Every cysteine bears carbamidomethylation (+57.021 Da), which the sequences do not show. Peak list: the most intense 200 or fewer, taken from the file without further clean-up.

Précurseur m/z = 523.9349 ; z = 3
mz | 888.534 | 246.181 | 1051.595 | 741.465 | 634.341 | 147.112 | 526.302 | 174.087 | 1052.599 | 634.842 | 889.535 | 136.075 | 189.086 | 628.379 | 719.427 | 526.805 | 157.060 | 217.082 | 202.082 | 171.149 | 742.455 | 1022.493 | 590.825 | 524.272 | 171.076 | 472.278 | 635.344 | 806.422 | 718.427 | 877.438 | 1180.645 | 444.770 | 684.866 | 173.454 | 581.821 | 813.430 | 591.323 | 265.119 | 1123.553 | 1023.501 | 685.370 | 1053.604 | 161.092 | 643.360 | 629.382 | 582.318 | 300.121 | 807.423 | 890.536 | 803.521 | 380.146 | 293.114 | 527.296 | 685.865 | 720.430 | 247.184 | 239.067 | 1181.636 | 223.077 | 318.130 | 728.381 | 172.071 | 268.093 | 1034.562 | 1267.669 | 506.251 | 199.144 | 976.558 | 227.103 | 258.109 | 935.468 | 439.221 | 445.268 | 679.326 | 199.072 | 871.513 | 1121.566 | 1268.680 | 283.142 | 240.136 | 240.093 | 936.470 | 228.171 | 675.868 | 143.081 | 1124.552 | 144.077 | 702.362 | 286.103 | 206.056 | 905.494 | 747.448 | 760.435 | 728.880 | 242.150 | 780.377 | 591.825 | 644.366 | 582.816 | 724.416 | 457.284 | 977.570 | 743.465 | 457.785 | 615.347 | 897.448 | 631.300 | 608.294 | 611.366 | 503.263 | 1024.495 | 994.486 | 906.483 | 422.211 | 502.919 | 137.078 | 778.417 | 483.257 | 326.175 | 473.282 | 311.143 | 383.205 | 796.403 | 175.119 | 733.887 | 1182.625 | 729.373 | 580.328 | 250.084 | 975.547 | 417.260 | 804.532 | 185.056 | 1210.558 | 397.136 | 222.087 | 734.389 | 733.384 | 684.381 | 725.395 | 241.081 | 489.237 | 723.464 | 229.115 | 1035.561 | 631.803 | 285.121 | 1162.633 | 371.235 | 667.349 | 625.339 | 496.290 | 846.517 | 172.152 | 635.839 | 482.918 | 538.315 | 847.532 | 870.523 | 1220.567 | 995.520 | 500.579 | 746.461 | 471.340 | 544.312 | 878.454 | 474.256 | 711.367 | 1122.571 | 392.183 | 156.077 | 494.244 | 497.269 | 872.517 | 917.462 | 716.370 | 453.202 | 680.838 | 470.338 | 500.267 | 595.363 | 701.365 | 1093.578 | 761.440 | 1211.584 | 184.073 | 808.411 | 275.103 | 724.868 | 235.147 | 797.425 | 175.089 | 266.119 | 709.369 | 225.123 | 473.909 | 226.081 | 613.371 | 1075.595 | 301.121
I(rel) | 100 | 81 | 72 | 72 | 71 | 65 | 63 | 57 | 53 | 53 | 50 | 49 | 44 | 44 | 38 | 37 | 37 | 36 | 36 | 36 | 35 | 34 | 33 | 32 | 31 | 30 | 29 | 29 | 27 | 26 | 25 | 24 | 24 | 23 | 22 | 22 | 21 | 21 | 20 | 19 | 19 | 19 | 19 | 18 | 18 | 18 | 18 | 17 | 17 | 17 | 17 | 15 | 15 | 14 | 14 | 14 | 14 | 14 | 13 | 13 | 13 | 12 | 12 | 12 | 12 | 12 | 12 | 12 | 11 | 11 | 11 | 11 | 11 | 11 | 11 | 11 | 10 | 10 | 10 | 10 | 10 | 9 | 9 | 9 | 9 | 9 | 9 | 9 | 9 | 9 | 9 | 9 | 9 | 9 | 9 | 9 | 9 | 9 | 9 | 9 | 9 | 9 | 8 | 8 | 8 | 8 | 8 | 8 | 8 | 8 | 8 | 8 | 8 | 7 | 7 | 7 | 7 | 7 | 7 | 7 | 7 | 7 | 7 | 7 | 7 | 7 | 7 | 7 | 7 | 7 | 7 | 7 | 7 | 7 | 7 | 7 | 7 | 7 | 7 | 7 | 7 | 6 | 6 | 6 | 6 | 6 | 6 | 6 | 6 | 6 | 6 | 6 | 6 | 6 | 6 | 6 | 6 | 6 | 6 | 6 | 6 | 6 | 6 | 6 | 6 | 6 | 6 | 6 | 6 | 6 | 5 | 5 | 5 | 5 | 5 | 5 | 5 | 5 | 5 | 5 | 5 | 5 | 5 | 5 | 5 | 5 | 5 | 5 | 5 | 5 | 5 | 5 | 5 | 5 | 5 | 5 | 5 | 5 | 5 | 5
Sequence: NSTSEYFIRPEVK
Probability: 0.50
Other candidates: NSTSEYFLRPEVK 0.50
The sequence fits with Ile and with Leu.
Measured neutral mass: 1568.783 Da
Matched peaks for the first candidate:
- 147.112: y1
- 246.181: y2
- 472.278: y4
- 628.379: y5
- 741.465: y6
- 371.235: y6 2+
- 888.534: y7
- 444.770: y7 2+
- 1051.595: y8
- 526.302: y8 2+
- 1180.645: y9
- 590.825: y9 2+
- 1267.669: y10
- 634.341: y10 2+
- 684.866: y11 2+
- 728.381: y12 2+
- 202.082: b2
- 228.171: y2-H2O
- 870.523: y7-H2O
- 871.513: y7-NH3
- 1034.562: y8-NH3
- 1162.633: y9-H2O
- 581.821: y9-H2O 2+
- 625.339: y10-H2O 2+
- 184.073: b2-H2O
- 185.056: b2-NH3
- 285.121: b3-H2O
- 286.103: b3-NH3
- 174.087: a2
- 161.092: internal ST-CO
- 171.076: internal ST-H2O
- 189.086: internal ST
- 199.072: internal SE-H2O
- 217.082: internal SE
- 227.103: internal PE
- 265.119: internal EY-CO
- 275.103: internal EY-H2O
- 293.114: internal EY
- 300.121: internal TSE-H2O
- 318.130: internal TSE
- 326.175: internal PEV
- 380.146: internal SEY
- 383.205: internal RPE
- 417.260: internal FIR
- 496.290: internal IRPE
- 580.328: internal YFIR
- 136.075: Imm-Y
- 137.078: Imm-Y isotope
- 175.089: a2 isotope
- 247.184: y2 isotope
- 266.119: internal EY-CO isotope
- 301.121: internal TSE-H2O isotope
- 445.268: y7 2+ isotope
- 473.282: y4 isotope
- 526.805: y8 2+ isotope
- 582.318: y9-H2O 2+ isotope
- 582.816: y9-H2O 2+ 2nd isotope
- 591.323: y9 2+ isotope
- 591.825: y9 2+ 2nd isotope
- 629.382: y5 isotope
- 634.842: y10 2+ isotope
- 635.344: y10 2+ 2nd isotope
- 685.370: y11 2+ isotope
- 728.880: y12 2+ isotope
- 872.517: y7-NH3 isotope
- 889.535: y7 isotope
- 890.536: y7 2nd isotope
- 1035.561: y8-NH3 isotope
- 1052.599: y8 isotope
- 1053.604: y8 2nd isotope
- 1268.680: y10 isotope

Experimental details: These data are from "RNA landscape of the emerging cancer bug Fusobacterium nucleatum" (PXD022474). Sample from Fusobacterium nucleatum subsp. nucleatum ATCC 23726. Experimental condition: strain: ATCC 23726. The sample was digested using trypsin. Fragmentation was carried out by HCD, with Orbitrap Fusion as the instrument.